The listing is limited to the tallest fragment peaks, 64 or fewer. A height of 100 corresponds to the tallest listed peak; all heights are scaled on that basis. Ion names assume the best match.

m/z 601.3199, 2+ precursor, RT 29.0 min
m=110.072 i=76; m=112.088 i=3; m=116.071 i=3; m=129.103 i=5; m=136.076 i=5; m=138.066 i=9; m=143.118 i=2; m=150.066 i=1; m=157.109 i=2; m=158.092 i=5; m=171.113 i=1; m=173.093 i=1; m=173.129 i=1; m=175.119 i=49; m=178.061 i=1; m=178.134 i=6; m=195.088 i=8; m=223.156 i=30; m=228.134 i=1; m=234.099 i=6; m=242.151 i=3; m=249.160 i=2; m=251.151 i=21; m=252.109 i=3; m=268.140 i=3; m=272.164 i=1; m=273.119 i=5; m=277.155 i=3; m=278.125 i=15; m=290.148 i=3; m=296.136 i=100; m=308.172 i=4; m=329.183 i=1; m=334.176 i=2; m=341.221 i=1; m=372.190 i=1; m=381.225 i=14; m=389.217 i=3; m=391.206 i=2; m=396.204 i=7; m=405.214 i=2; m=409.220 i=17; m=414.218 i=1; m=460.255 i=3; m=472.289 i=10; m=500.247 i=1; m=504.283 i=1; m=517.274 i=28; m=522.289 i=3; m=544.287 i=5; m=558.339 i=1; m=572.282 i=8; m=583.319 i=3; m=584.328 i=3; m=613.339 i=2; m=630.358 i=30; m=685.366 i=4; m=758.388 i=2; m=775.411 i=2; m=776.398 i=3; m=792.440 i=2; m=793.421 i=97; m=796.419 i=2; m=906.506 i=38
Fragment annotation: {"175.119": "y1", "290.148": "y2", "389.217": "y3", "460.255": "y4", "517.274": "y5", "630.358": "y6", "793.421": "y7", "906.506": "y8", "522.289": "y9^2", "296.136": "b3", "409.220": "b4", "572.282": "b5", "685.366": "b6", "157.109": "y1-18", "158.092": "y1-17", "273.119": "y2-17", "372.190": "y3-17", "500.247": "y5-17", "776.398": "y7-17", "278.125": "b3-18", "391.206": "b4-18", "268.140": "a3", "381.225": "a4", "544.287": "a5", "143.118": "int. LG-28", "171.113": "int. LG", "195.088": "int. GH", "223.156": "int. HI-28", "228.134": "int. GAV", "242.151": "int. LGA", "249.160": "int. IY-28", "251.151": "int. HI", "277.155": "int. IY", "308.172": "int. GHI", "334.176": "int. YLG", "341.221": "int. LGAV", "405.214": "int. YLGA", "110.072": "H immonium", "112.088": "R-17 immonium", "136.076": "Y immonium"}
Sequence: TGHIYLGAVN[Deamidated]R
Posterior probability: 99%
Elemental formula: C53H84N16O16
Theoretical neutral mass: 1200.6251 Da
Explained intensity: 89%
Bonds covered: 9 of 10
Source protein: Plexin-A4 (PLXNA4, Q9HCM2)
Residues: 60-70

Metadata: The sample was obtained from Homo sapiens. Protease: trypsin. Fragmentation was carried out by HCD.